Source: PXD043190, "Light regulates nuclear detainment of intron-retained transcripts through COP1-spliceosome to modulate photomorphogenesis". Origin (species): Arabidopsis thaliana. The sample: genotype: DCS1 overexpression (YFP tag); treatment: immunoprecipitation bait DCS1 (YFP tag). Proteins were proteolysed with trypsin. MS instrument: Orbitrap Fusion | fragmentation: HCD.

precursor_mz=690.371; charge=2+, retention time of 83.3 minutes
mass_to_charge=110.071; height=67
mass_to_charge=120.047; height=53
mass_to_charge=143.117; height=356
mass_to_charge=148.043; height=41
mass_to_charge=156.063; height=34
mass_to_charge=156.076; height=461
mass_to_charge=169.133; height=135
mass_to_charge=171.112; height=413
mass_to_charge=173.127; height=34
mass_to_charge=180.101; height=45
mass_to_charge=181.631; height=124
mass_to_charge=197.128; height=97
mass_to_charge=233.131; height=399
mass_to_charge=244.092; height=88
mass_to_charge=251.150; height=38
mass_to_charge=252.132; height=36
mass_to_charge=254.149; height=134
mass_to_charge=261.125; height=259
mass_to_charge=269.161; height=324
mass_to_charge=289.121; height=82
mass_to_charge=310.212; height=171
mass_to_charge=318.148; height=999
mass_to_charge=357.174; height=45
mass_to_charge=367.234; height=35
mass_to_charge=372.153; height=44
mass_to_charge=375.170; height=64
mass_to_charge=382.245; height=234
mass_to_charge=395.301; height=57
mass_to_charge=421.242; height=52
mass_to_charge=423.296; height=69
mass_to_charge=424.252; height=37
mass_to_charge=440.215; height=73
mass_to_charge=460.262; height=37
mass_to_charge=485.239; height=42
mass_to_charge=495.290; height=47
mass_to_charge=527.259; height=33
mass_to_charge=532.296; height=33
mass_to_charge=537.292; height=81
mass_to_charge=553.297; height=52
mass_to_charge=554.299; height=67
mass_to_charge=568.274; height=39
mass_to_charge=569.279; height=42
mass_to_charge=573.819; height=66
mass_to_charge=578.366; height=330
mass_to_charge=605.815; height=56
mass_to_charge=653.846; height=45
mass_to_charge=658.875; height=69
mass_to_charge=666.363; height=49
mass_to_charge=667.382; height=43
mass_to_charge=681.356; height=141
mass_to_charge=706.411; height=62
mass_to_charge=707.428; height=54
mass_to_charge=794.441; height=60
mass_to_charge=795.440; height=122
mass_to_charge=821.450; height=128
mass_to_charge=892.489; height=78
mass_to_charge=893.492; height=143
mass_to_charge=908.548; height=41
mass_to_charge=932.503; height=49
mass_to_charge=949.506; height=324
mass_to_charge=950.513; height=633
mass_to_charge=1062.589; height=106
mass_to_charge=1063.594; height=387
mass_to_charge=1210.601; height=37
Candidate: GIM[Oxidation]LGADQPVILH
Match confidence: very high
PTMs: oxidation on M3
Formula: C61H102N16O18S
Explained intensity: 66%
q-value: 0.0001
Precursor neutral mass: 1378.727 Da
Peptide ends: one end was not made by the enzyme
Residues whose order the peaks leave open: G1-I2, D7-Q8, P9-V10
Marked peaks: 156.076 y1 +H | 269.161 y2 +L | 382.245 y3 +I | 578.366 y5 +PV | 821.450 y7 +DQ | 892.489 y8 +A | 949.506 y9 +G | 1062.589 y10 +L | 171.112 b2 +GI | 318.148 b3 +M[Oxidation] | 251.150 y2-H2O | 254.149 b3-CH4SO | 367.234 b4-CH4SO | 424.252 b5-CH4SO | 495.290 b6-CH4SO | 143.117 a2 | 681.356 precursor-H2O²⁺ | 169.133 internal PV-CO | 197.128 internal PV | 233.131 internal IM[Oxidation]-CO | 244.092 internal DQ | 261.125 internal IM[Oxidation] | 310.212 internal PVI | 357.174 internal LGAD | 372.153 internal GADQ | 423.296 internal PVIL | 440.215 internal DQPV | 110.071 imm(H)